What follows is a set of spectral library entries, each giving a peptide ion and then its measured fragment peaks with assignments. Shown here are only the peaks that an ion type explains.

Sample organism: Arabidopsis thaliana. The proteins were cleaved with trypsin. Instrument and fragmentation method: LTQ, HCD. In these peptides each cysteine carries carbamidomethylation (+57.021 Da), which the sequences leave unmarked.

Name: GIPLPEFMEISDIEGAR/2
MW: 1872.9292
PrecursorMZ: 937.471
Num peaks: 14
120.0808 100 F immonium
143.1177 32 a2+
171.1126 14 b2+
175.1185 21 y1+
268.1652 74 b3+
303.1770 18 y3+
374.1710 33 int(PEF)
545.3074 17 y5+
634.2524 15 int(PEFME)
860.4453 26 y8+
989.4883 25 y9+
1120.5273 24 y10+
1267.5923 26 y11+
1493.6934 76 y13+
Certainty: 99%

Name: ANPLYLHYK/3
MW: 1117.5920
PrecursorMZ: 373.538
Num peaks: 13
110.0712 30 H immonium
129.1019 44 y1-H2O+
130.0860 28 y1-NH3+
136.0753 34 Y immonium
147.1123 100 y1+
158.0910 5 a2+
169.0603 13 b2-NH3+
186.0869 11 b2+
310.1765 6 y2+
414.2130 7 int(YLH)
447.2299 6 y3+
723.3813 9 y5+
836.4690 5 y6+
Certainty: 99%